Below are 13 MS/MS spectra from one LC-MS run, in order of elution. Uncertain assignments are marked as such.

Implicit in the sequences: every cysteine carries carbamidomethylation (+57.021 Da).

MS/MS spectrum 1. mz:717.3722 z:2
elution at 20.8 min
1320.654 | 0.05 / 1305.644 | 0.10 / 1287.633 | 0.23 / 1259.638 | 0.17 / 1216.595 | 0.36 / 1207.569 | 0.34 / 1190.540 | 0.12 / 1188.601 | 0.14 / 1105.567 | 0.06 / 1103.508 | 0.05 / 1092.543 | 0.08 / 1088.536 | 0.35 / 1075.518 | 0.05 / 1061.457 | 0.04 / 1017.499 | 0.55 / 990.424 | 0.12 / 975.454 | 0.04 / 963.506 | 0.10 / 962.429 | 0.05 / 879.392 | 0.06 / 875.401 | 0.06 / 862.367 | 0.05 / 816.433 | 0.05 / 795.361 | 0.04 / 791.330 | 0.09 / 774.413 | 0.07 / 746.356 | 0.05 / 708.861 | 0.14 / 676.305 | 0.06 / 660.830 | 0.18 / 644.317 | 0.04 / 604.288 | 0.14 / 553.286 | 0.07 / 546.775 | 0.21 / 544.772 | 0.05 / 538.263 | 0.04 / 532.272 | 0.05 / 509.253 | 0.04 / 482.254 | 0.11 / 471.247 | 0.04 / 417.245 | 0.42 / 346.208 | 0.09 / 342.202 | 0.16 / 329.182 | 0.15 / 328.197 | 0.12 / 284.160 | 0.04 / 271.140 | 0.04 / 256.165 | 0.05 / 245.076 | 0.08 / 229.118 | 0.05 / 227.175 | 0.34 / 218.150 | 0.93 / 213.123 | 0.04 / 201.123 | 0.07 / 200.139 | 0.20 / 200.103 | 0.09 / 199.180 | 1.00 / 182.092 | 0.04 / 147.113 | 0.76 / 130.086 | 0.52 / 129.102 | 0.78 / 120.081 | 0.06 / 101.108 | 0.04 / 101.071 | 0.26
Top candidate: unassigned
Precursor neutral mass: 1432.730 Da

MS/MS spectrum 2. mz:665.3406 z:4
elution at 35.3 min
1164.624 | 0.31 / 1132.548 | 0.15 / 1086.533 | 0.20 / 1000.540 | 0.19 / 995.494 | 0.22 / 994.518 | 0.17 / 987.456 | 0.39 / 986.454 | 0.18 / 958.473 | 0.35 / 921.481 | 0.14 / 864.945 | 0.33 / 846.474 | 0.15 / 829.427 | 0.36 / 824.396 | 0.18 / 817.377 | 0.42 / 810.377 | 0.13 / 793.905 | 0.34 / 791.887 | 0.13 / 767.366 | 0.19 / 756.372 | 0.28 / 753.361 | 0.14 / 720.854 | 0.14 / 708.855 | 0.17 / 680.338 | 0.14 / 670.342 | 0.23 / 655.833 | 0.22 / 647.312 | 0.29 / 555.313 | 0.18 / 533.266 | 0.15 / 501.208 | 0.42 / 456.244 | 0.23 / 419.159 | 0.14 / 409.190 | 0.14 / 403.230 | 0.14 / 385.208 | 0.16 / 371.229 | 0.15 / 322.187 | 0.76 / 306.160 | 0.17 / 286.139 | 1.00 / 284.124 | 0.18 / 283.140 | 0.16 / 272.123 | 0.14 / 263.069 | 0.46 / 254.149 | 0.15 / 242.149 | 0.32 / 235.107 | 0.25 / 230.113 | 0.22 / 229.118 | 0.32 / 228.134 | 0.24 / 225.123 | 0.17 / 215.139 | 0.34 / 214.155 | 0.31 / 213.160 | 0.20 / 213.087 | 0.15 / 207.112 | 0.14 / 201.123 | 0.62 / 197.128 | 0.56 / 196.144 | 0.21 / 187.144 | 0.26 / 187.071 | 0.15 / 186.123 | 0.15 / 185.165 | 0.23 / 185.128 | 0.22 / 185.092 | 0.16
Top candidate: no reliable match
Precursor neutral mass: 2657.333 Da

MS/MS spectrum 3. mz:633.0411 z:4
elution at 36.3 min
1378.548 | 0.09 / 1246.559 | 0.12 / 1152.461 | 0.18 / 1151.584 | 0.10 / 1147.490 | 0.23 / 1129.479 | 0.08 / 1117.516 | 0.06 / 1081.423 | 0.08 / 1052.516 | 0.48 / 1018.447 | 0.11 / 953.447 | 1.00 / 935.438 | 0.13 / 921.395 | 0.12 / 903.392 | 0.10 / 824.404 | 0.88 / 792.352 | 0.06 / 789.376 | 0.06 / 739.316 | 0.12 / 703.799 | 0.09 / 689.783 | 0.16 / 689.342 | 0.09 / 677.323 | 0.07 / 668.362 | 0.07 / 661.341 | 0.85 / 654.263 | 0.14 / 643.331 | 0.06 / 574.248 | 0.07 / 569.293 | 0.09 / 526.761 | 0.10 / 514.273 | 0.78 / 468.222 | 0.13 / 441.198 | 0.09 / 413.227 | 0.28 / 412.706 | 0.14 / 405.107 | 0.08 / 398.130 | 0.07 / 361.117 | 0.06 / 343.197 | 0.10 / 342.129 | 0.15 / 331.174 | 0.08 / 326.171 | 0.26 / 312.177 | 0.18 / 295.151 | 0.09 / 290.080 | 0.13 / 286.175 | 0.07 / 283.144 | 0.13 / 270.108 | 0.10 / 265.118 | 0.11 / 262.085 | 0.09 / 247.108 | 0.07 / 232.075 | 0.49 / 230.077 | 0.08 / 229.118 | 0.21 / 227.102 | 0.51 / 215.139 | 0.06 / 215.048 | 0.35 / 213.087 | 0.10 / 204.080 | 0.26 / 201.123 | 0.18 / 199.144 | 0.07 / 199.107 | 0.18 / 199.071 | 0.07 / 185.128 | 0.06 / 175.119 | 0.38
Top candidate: ACEDNGYKVDPEVVEYFTTHR (very high)
Mods: only the fixed ones
Chemical formula: C110H161N29O38S
Precursor error: +3.0 ppm
Cleavages seen: 12 of 20
Protein's organism: Roseburia intestinalis
Precursor neutral mass: 2528.135 Da
Order not fixed by the main ion series: A1-C2, D4-D10, P11-E12
Peak identities: 175.119 is y1; 199.107 is int PE-CO; 199.144 is int VV; 201.123 is int EV-CO; 204.080 is a2; 213.087 is int DP; 227.102 is int PE; 229.118 is int EV; 230.077 is int DN; 232.075 is b2; 262.085 is int CE-CO; 290.080 is int CE; 295.151 is y2-NH3; 312.177 is y2; 326.171 is int PEV; 331.174 is y5++; 342.129 is int DPE; 343.197 is int KVD; 361.117 is b3; 405.107 is int CED; 412.706 is y6++; 413.227 is y3; 441.198 is int VDPE; 468.222 is y7-H2O++; 514.273 is y4; 526.761 is y8++; 643.331 is y5-H2O; 661.341 is y5; 689.342 is y11++; 689.783 is b12++; 739.316 is b13++; 824.404 is y6; 935.438 is y7-H2O; 953.447 is y7; 1052.516 is y8; 1151.584 is y9; 1152.461 is b10; 1378.548 is b12

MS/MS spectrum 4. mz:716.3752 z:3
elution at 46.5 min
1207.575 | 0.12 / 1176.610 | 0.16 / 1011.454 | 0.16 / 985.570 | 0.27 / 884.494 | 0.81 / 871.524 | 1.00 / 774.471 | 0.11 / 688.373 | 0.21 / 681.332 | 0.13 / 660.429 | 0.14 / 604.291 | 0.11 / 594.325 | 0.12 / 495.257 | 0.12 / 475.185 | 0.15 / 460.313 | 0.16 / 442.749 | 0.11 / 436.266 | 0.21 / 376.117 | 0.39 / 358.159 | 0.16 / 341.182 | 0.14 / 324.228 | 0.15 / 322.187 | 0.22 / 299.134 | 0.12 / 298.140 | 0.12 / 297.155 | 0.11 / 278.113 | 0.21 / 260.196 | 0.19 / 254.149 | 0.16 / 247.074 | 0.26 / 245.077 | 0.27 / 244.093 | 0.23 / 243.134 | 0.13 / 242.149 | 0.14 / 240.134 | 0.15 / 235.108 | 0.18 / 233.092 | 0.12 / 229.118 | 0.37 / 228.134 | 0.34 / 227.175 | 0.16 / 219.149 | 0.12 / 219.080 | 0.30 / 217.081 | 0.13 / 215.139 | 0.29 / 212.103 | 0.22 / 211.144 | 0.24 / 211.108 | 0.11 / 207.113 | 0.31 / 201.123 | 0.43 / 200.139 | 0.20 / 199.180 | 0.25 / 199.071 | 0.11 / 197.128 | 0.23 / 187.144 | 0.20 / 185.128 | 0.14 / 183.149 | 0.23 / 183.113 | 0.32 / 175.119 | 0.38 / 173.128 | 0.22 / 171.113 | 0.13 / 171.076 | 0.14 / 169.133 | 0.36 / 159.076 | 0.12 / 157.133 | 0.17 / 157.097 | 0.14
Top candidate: GVYNEDGSLNLNPNSLTVLK (high)
Mods: none
Chemical formula: C93H151N25O33
Precursor error: +6.1 ppm
Cleavages seen: 7 of 19
Protein's organism: Roseburia intestinalis
Precursor neutral mass: 2146.104 Da
Order not fixed by the main ion series: G1-V2, Y3-L11, S15-L16, T17-V18, L19-K20
Peak identities: 157.097 is b2; 260.196 is y2; 436.266 is y8++; 460.313 is y4; 660.429 is y6; 774.471 is y7; 871.524 is y8; 985.570 is y9

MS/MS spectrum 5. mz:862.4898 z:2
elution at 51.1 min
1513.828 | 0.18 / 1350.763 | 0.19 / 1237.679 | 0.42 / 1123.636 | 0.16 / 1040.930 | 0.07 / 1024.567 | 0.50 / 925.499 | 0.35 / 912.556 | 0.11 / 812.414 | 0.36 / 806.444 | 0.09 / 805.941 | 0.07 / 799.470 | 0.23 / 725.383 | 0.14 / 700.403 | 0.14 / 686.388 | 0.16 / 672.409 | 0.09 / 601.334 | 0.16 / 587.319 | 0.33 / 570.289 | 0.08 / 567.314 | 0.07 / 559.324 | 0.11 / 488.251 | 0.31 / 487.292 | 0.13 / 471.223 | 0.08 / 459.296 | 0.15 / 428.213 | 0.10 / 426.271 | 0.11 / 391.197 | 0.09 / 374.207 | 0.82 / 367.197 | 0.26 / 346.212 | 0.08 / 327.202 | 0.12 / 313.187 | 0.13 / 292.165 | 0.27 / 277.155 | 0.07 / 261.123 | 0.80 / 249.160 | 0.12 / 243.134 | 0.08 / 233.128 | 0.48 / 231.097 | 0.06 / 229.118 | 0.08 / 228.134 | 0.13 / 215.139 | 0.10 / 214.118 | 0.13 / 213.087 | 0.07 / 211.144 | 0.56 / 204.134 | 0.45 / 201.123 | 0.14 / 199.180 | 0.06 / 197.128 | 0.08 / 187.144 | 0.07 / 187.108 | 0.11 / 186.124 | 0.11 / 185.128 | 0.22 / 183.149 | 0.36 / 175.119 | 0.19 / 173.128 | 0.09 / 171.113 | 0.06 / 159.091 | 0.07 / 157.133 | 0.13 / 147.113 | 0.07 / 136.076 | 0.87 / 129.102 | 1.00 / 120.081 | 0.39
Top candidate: LPENVTAPVKKGNTAGK (low)
Precursor neutral mass: 1722.965 Da
Peak identities: 129.102 is y1-H2O; 147.113 is y1; 183.149 is a2; 186.124 is y2-H2O; 187.108 is y2-NH3; 204.134 is y2; 211.144 is b2; 725.383 is b7; 805.941 is y16++; 806.444 is y16++ 13C; 1513.828 is y15

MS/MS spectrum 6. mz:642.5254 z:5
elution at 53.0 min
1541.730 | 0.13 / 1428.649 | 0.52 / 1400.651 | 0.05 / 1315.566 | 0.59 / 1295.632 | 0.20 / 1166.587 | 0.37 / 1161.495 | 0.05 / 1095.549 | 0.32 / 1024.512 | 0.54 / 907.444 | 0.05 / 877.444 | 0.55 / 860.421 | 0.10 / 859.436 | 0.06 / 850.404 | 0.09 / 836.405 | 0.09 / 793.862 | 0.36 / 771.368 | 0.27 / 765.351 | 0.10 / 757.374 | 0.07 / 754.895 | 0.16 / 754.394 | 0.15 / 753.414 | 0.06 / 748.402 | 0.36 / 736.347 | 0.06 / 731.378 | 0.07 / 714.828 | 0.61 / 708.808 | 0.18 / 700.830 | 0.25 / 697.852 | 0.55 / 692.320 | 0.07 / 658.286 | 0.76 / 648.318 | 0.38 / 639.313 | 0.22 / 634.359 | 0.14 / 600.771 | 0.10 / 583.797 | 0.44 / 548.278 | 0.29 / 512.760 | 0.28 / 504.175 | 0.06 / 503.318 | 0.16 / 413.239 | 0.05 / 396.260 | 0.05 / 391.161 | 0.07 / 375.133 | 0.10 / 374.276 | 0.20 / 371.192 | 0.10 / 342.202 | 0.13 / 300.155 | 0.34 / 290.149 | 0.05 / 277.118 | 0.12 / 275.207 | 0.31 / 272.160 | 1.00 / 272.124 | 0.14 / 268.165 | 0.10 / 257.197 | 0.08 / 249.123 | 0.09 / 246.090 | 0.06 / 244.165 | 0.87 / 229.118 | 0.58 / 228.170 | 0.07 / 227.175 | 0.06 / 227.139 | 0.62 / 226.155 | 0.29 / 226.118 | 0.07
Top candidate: no peptide assigned
Precursor neutral mass: 3207.591 Da

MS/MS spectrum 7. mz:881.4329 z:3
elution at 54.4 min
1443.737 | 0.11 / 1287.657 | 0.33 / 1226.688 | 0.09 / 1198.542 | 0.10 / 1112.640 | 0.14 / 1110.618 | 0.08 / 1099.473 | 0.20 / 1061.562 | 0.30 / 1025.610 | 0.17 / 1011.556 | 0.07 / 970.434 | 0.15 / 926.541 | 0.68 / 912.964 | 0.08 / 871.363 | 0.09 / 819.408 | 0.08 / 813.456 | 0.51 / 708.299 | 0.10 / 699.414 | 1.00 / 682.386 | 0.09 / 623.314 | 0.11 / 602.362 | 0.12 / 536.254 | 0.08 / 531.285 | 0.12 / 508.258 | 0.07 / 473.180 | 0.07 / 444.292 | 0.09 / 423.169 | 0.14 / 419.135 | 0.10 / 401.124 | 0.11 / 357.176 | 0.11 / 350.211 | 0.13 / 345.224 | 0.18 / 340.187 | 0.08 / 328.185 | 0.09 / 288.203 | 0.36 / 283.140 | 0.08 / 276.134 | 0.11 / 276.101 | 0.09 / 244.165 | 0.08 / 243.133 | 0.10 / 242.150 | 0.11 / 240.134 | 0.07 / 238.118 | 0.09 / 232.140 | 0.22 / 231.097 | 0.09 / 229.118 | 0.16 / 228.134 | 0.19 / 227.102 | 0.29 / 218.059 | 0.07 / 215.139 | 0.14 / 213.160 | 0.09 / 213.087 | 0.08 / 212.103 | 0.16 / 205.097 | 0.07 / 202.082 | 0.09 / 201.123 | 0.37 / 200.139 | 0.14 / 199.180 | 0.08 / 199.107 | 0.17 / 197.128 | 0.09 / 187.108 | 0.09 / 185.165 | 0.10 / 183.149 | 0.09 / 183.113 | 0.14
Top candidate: no peptide assigned
Precursor neutral mass: 2641.277 Da

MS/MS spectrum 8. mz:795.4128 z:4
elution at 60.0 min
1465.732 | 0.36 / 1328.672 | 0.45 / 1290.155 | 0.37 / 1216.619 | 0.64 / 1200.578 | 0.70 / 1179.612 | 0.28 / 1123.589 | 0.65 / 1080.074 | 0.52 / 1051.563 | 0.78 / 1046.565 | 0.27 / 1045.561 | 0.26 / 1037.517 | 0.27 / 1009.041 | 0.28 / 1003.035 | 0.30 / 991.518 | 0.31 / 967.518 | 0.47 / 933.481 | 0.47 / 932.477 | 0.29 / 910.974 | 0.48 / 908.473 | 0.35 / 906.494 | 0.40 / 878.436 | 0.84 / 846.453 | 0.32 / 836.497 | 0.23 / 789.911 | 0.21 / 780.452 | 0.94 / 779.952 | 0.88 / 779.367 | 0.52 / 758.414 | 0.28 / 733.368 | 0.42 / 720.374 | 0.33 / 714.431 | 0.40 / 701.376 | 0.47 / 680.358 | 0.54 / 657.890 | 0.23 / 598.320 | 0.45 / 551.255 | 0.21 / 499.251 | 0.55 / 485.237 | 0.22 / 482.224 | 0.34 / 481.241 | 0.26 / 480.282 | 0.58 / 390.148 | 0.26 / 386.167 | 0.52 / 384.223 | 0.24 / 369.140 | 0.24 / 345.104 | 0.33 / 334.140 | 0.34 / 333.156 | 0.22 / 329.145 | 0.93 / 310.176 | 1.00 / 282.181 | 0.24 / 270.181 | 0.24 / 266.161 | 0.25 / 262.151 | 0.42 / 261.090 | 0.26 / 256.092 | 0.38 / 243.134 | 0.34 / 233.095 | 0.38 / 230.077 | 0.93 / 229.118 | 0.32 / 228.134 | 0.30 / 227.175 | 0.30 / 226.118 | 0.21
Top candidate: unidentified
Precursor neutral mass: 3177.622 Da

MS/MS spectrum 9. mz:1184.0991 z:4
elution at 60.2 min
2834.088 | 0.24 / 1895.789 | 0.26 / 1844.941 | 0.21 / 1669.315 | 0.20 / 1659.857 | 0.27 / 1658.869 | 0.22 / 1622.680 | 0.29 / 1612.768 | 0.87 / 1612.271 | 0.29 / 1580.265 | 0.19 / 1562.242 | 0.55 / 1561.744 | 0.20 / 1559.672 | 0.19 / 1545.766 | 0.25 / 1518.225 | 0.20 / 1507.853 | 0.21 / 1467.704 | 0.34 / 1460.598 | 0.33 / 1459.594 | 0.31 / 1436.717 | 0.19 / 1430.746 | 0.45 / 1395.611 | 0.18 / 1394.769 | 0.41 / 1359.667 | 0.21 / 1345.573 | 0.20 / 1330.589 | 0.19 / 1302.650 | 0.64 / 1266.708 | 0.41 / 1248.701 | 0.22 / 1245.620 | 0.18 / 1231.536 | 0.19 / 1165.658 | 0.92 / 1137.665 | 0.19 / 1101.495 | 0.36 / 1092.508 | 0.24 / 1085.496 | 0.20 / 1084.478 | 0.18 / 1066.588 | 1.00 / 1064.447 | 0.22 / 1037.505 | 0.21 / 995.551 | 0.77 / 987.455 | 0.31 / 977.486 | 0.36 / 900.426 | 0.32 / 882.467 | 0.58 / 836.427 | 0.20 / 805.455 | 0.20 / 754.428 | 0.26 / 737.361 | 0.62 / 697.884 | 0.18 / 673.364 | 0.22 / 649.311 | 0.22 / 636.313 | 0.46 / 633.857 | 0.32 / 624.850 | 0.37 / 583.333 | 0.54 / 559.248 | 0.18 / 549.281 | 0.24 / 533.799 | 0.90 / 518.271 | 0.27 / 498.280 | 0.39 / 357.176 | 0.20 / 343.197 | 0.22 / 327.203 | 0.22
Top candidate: no confident match
Precursor neutral mass: 4732.367 Da

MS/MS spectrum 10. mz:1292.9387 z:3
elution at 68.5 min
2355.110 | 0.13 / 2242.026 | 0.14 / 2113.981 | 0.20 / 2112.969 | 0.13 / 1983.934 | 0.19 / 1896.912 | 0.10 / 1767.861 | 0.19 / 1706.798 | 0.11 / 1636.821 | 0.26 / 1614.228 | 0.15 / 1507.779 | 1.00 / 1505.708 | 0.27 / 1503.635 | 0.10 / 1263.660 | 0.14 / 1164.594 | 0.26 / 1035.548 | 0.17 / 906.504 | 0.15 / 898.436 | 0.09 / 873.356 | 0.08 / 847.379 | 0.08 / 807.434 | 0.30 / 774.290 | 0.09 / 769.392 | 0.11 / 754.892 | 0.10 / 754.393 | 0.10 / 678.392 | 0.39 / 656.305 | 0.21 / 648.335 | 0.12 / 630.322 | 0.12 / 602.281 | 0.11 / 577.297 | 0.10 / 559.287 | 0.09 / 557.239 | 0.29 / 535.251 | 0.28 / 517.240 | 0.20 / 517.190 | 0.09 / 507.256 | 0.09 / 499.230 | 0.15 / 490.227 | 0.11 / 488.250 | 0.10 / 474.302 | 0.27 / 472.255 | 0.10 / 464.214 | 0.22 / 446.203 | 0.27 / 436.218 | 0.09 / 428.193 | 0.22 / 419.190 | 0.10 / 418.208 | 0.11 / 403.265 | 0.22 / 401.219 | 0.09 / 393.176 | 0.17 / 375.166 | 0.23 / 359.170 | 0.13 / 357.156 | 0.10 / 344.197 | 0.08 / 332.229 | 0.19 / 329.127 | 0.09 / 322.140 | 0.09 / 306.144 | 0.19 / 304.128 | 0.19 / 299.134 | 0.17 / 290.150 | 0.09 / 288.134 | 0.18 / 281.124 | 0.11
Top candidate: not identified
Precursor neutral mass: 3875.794 Da

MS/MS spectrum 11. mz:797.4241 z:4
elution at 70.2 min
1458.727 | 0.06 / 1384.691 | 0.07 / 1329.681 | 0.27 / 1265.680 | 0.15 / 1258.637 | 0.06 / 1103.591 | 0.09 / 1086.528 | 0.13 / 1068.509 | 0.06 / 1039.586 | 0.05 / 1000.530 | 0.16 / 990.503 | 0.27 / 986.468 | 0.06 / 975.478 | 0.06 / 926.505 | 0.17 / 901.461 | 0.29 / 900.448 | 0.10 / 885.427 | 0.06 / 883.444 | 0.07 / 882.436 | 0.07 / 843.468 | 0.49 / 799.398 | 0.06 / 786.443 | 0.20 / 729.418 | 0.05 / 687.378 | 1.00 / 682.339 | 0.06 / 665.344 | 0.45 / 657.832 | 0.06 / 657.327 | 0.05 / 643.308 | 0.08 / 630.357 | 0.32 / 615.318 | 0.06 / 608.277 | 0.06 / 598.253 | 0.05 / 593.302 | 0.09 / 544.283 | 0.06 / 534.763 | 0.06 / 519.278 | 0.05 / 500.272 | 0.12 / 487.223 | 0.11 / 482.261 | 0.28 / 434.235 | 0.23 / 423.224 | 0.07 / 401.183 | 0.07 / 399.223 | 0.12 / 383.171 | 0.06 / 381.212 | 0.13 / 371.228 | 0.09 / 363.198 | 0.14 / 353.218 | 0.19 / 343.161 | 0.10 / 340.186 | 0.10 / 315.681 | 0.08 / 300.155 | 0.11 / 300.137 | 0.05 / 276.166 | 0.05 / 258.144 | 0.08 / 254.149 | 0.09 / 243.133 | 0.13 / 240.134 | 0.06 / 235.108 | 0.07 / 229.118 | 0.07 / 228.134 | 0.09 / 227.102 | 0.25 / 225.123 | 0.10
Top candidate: unassigned
Precursor neutral mass: 3185.667 Da

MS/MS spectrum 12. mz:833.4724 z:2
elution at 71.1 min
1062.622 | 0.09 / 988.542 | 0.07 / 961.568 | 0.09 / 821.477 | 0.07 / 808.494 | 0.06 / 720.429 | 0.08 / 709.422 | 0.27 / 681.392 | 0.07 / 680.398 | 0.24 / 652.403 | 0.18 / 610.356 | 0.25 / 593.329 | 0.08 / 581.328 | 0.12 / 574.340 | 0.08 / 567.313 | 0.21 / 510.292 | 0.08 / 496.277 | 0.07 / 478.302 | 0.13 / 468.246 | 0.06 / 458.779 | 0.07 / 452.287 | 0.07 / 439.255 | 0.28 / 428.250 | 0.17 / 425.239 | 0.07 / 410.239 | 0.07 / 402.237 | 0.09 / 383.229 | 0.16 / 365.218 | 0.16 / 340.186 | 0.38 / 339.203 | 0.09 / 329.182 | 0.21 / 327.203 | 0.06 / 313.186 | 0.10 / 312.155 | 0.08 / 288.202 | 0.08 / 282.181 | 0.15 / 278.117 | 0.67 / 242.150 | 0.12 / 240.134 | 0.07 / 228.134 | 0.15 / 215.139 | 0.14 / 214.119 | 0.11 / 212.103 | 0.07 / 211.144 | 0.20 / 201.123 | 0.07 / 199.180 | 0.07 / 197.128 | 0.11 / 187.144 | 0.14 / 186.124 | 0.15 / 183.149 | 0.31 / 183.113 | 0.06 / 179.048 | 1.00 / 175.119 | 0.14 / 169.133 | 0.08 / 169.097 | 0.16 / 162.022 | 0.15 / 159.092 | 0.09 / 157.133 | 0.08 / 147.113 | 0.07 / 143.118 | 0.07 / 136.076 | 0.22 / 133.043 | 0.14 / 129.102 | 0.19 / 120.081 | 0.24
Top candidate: unassigned
Precursor neutral mass: 1664.930 Da

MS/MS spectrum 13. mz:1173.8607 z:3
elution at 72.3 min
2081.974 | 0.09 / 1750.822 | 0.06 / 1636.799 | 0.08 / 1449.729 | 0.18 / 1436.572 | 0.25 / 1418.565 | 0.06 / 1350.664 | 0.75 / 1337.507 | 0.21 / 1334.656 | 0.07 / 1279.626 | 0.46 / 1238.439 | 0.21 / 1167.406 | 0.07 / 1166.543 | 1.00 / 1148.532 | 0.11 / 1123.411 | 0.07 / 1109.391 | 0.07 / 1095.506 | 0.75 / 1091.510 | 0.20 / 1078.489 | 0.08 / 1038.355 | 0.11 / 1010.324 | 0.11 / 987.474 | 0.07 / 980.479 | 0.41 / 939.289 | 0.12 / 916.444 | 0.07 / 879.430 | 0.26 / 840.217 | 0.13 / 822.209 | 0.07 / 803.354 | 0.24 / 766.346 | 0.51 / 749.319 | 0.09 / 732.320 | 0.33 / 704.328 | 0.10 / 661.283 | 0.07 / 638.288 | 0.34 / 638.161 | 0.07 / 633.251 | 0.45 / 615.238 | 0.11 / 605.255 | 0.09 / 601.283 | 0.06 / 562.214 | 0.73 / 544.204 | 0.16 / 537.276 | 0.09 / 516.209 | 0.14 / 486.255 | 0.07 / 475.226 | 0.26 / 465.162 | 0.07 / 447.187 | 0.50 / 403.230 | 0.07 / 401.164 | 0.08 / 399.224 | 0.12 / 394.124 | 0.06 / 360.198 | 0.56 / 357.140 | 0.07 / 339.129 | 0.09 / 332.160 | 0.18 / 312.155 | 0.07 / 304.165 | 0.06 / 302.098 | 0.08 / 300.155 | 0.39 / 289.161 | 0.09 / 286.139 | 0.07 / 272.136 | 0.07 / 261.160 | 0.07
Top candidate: none found
Precursor neutral mass: 3518.560 Da

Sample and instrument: The sample derives from Roseburia intestinalis L1-82. Experimental condition: strain: L1-82; genome: PRJNA30005; medium: YCFA with 0.5% glucose; time: mid-exponential phase. Enzyme used for proteolysis: trypsin. The fragmentation method was HCD, and the measurements were made on Q Exactive.